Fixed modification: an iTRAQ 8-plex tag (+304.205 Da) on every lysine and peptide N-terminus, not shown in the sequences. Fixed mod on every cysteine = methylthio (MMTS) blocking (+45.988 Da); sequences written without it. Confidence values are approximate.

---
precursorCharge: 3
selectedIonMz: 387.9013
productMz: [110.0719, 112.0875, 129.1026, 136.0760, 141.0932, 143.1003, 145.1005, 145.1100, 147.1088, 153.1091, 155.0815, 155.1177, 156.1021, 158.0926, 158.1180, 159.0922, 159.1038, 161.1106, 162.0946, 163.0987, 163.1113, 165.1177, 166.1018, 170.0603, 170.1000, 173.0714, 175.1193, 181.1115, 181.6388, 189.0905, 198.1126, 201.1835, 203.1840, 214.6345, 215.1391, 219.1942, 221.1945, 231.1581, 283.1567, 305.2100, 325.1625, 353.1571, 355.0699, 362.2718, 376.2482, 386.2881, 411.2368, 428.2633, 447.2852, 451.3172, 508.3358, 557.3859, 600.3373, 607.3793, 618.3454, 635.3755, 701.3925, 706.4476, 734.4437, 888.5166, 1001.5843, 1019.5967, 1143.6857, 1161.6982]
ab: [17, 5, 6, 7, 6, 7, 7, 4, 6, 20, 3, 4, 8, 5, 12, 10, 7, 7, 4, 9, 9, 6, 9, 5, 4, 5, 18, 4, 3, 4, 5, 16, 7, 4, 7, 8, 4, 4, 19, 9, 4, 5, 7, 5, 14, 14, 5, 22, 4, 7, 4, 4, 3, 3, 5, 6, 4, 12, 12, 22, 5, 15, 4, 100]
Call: RSSVPGVR - confident, 99%
Modified residues: only the fixed ones
Chemical formula: C42[13C]7H88N17[15N]O14
Error: -9.6 ppm
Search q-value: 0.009
Protein: Vimentin (VIM, P08670)
Residues: 71-78
Observed mass: 1160.682 Da
Residues whose order the peaks leave open: P5-G6
Peak identities:
immonium R-NH3: 112.09
y1-NH3: 158.09
y1: 175.12
y4^2: 214.63
b1^2: 231.16
tag ion: 305.21
y4-NH3: 411.24
y4: 428.26
a3: 607.38
b3-NH3: 618.35
b3: 635.38
y7: 701.39
a4: 706.45
b4: 734.44
b6: 888.52
prec: 1161.70

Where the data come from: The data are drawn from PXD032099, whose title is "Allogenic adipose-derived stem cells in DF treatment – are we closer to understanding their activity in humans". The sample originates from Homo sapiens. Sample conditions: material: wound scraping; clinical group: neuropathic diabetic foot ulcer. Proteins were subjected to digestion with trypsin. Which instrument? Q Exactive. Fragment m/z values are singly charged equivalents where a charge could be assigned, and as recorded otherwise.